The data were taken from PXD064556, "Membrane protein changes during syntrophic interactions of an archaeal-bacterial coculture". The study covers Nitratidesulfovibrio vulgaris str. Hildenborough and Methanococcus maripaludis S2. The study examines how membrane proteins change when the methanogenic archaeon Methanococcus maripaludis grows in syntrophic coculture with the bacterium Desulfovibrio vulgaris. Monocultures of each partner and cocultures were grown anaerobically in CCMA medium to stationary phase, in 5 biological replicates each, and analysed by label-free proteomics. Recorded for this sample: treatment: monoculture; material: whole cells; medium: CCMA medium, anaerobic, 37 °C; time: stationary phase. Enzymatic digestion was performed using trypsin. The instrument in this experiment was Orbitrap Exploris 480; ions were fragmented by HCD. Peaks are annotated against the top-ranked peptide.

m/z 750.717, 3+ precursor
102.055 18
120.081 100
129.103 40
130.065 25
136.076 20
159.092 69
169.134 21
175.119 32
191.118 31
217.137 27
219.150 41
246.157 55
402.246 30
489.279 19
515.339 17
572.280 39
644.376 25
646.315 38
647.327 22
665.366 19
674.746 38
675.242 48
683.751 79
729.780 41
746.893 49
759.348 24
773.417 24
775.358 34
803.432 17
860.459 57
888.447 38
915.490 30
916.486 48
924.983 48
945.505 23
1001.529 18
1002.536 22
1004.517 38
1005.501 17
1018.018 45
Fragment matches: y1 = 175.119, y6 = 646.315, y7 = 775.358, y8 = 888.447, y9 = 1001.529, b10 = 1005.501, a2 = 217.137, immonium E = 102.055, y9 isotope = 1002.536
Hits: {"IMPGIHQNGGMIIIEGDIEGR": "90%"}
Elemental formula: C96H160N28O30S2
Share of listed intensity explained: 17%
Source protein: Tungsten-containing formylmethanofuran dehydrogenase 2 subunit C (fwdC, P0CW43)
Protein positions: 176-196